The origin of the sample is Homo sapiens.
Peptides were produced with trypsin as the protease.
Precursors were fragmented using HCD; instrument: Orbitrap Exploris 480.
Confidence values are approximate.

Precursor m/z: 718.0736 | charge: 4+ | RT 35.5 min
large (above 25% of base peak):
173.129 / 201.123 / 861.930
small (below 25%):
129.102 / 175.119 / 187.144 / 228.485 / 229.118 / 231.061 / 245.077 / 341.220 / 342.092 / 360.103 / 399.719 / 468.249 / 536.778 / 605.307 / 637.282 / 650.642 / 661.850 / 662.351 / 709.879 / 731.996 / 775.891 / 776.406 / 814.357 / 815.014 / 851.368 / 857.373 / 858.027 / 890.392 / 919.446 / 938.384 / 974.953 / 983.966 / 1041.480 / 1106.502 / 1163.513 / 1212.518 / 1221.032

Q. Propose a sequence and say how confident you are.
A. TVVEDDEDEDGDDLLHHHHVSGSRR (secure, 99%)

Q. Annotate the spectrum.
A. 175.119 = y1; 399.719 = y7(2+); 468.249 = y8(2+); 536.778 = y9(2+); 605.307 = y10(2+); 661.850 = y11(2+); 861.930 = y15(2+); 919.446 = y16(2+); 983.966 = y17(2+); 1041.480 = y18(2+); 1163.513 = y20(2+); 1221.032 = y21(2+); 814.357 = y21(3+); 857.373 = y22(3+); 890.392 = y23(3+); 201.123 = b2; 709.879 = y12-NH3(2+); 974.953 = y17-H2O(2+); 1212.518 = y21-NH3(2+); 173.129 = a2; 229.118 = int(VE); 231.061 = int(DD); 245.077 = int(ED); 342.092 = int(EDD-H2O); 360.103 = int(EDD); 662.351 = y11(2+) 13C

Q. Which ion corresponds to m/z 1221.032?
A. m/z 1221.032 corresponds to y21(2+), i.e. the last 21 residues (DDEDEDGDDLLHHHHVSGSRR), charge 2+.